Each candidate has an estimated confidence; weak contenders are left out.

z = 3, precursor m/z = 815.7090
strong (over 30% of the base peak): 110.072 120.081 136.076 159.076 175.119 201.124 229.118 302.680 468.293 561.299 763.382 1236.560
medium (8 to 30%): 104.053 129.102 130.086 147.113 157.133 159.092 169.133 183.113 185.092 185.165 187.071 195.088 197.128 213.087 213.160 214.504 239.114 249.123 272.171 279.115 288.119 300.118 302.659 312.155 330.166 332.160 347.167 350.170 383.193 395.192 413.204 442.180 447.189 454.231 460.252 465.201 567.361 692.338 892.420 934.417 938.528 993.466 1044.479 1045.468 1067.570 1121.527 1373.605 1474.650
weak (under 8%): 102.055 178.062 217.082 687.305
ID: IDTTFMYVTHDQTEAMTLGDR [0.99]
Elemental formula: C104H161N27O37S2
Calculated mass: 2444.0988 Da
Bond coverage: 15 of 20
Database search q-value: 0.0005
Precursor neutral mass: 2444.105 Da
Stretches of unproven order: I1-D2, T4-F5, M6-V8, G19-D20
Assignments: 175.119 (y1); 347.167 (y3); 460.252 (y4); 561.299 (y5); 692.338 (y6); 763.382 (y7); 892.420 (y8); 993.466 (y9); 1121.527 (y10); 1236.560 (y11); 1373.605 (y12); 687.305 (y12 2+); 1474.650 (y13); 934.417 (y16 2+); 229.118 (b2); 330.166 (b3); 312.155 (b3-H2O); 413.204 (b4-H2O); 201.124 (a2); 217.082 (DT internal); 239.114 (TH internal); 249.123 (TF internal); 279.115 (FM internal); 332.160 (TTF-H2O internal); 350.170 (TTF internal); 442.180 (FMY internal); 465.201 (DTTF internal); 102.055 (immonium E); 104.053 (immonium M); 110.072 (immonium H); 120.081 (immonium F); 136.076 (immonium Y)

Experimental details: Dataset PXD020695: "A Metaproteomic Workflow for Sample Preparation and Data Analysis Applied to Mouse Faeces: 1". Experimental condition: organism: mouse gut metagenome; material: faeces. The protein sample was treated with trypsin for digestion. MS/MS on Q Exactive HF, fragmentation by HCD.